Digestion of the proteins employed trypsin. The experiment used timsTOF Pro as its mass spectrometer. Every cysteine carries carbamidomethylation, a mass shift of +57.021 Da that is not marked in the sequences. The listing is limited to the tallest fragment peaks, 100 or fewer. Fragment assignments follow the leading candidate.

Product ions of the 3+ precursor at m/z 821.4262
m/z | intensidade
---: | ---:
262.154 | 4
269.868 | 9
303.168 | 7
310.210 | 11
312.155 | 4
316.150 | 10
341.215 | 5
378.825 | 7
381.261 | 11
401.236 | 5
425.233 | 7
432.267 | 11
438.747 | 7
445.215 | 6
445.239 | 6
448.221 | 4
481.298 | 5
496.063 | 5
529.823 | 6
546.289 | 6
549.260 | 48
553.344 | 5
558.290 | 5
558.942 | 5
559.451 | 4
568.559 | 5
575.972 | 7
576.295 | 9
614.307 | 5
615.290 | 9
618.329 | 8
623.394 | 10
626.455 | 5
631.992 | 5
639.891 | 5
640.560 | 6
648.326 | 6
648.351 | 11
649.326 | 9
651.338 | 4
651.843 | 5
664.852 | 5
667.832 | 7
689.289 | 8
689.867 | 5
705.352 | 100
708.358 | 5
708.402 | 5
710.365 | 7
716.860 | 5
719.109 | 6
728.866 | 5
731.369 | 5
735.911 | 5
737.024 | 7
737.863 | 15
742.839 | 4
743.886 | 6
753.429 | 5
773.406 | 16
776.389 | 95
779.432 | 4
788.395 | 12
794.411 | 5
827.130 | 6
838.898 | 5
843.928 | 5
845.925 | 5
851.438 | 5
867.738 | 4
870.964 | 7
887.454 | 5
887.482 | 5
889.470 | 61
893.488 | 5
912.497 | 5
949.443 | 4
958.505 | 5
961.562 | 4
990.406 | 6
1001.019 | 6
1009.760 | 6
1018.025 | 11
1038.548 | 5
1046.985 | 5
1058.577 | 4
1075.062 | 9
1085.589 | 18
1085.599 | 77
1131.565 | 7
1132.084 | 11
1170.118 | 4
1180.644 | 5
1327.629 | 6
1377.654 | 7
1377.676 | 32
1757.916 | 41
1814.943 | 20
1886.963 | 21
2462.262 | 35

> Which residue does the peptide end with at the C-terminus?
R = arginine.

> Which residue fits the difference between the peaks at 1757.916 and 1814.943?
gap=57.027; residue=glycine (G); residue mass=57.021

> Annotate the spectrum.
262.15 = y2 | 310.21 = internal PVI | 312.16 = internal DPV | 316.15 = b3 | 341.22 = internal VIAG | 445.24 = y9²⁺ | 549.26 = y5 | 558.29 = b5-H2O | 576.30 = b5 | 648.33 = y6 | 651.34 = y13²⁺ | 651.84 = y13²⁺+i | 705.35 = y7 | 728.87 = b13-H2O²⁺ | 737.86 = b13²⁺ | 776.39 = y8 | 889.47 = y9 | 1085.60 = y11 | 1131.57 = y21²⁺ | 1377.68 = b12 | 1757.92 = b16 | 1814.94 = b17 | 1886.96 = y18 | 2462.26 = precursor

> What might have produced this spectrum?
LSDLFNRPFATDPVIAGVTADSR (0.99)

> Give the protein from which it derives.
UDP-N-acetylmuramoyl-L-alanyl-D-glutamate--2,6-diaminopimelate ligase (murE, Q9A595), residues 5 to 27.

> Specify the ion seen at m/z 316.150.
Ion: b3. m/z: 316.150. Corresponds to the first 3 residues (LSD), charge 1+.

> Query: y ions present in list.
y2, y5, y6, y7, y8, y9, y11, y13, y18 and y21.

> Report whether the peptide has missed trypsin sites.
No, none.